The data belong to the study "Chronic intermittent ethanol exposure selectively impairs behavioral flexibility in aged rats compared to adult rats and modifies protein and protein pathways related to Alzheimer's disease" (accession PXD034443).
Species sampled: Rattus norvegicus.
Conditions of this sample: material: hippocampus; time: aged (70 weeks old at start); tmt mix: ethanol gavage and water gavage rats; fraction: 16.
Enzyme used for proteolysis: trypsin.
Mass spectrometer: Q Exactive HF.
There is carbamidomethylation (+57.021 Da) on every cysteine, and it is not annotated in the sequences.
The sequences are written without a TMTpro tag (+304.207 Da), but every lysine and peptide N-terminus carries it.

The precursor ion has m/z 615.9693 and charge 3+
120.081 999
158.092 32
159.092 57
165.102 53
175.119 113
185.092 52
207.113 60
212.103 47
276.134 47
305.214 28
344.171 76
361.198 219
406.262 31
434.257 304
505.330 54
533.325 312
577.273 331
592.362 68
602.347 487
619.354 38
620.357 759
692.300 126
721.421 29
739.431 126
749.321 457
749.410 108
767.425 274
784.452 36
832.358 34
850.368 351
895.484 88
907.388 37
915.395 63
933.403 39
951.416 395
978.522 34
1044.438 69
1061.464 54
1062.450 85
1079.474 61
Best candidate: EVSFQTTGDSEWR
Conf.: 99%
Theoretical neutral mass: 1844.8865 Da
Intensity explained: 93%
Source protein: Complement component 1 Q subcomponent-binding protein, mitochondrial (C1qbp, O35796)
Protein positions: 205-217
Species: Rattus norvegicus
Stretches of unproven order: S10-E11
Ion assignments: {"Imm-F": 120.081, "y1-NH3": 158.092, "Imm-W": 159.092, "y1": 175.119, "int FQ": 276.134, "intact tag": 305.214, "y2-NH3": 344.171, "y2": 361.198, "a1": 406.262, "b1": 434.257, "a2": 505.330, "b2": 533.325, "y4": 577.273, "a3": 592.362, "b3-H2O": 602.347, "b3": 620.357, "y5": 692.300, "a4": 739.431, "y6": 749.321, "b4-H2O": 749.410, "b4": 767.425, "y7-H2O": 832.358, "y7": 850.368, "b5": 895.484, "y8-H2O": 933.403, "y8": 951.416, "b6-H2O": 978.522, "y9-H2O": 1061.464, "y9-NH3": 1062.450, "y9": 1079.474}